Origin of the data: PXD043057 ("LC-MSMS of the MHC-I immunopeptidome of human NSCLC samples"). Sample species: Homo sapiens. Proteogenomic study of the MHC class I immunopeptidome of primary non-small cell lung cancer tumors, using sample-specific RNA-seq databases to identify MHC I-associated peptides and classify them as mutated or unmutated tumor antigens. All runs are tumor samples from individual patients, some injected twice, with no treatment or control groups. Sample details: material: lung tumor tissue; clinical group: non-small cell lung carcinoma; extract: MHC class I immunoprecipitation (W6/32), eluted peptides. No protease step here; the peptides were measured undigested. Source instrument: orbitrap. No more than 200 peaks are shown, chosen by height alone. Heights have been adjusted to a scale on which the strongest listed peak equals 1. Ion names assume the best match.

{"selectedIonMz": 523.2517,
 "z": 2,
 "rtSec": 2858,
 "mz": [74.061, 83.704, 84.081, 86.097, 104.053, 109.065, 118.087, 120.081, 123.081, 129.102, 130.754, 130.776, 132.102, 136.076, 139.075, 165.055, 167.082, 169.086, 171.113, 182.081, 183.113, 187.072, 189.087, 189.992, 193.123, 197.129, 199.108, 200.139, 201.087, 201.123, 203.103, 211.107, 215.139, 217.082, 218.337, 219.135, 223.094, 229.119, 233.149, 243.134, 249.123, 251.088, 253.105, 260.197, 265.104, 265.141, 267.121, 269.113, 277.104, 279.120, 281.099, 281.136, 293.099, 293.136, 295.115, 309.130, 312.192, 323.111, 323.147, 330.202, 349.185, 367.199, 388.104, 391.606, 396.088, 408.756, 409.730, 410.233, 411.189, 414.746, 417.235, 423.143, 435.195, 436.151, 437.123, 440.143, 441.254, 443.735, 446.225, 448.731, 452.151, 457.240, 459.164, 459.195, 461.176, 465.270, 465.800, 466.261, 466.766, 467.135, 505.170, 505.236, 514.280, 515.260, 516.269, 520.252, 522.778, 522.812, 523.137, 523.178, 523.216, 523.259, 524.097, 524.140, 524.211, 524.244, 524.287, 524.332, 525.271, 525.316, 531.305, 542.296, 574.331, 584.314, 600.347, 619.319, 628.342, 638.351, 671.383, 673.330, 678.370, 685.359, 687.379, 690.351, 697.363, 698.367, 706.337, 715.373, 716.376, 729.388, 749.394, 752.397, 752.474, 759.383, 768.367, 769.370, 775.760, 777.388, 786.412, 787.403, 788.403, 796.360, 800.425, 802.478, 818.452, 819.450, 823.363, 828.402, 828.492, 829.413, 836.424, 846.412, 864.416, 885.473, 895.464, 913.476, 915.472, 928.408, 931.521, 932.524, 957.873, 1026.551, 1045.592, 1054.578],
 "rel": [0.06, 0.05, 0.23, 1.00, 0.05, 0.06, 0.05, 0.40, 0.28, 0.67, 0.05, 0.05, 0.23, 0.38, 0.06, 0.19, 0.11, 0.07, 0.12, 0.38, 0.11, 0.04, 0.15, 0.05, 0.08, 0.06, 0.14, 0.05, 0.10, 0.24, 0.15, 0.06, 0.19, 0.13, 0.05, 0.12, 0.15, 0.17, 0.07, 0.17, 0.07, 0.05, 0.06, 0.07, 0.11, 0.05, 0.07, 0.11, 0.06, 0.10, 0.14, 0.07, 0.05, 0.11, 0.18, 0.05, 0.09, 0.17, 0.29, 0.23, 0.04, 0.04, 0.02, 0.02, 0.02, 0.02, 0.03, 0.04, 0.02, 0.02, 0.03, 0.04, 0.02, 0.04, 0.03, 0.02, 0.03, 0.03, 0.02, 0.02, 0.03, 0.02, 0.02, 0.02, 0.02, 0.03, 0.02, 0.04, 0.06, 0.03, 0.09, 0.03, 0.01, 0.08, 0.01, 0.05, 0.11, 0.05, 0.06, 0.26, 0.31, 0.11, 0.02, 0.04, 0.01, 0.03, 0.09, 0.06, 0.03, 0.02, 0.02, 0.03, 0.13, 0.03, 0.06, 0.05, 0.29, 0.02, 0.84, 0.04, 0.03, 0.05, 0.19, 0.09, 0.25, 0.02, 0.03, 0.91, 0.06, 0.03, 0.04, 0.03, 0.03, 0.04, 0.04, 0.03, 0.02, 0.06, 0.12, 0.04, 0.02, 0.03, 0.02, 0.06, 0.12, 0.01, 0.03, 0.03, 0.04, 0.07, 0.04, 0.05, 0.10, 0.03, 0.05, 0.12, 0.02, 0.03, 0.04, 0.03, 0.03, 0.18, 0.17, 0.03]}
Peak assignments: 182.081: y1, 269.113: y2, 829.413: y7, 217.082: b2, 520.252: b4, 619.319: b5, 690.351: b6, 777.388: b7, 864.416: b8, 673.330: b6-NH3, 759.383: b7-H2O, 846.412: b8-H2O, 189.087: a2, 749.394: a7, 836.424: a8, 74.061: imm. T, 120.081: imm. F, 136.076: imm. Y
Candidate sequences:
#1 DTFRVASSY (0.99)
Modified residues: none | Molecular formula: C46H68N12O16 | Error: +1.2 ppm | Intensity explained: 14% | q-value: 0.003 | Protein match: BCLAF1 and THRAP3 family member 3 (BCLAF3, A2AJT9) | Position in protein: 422-430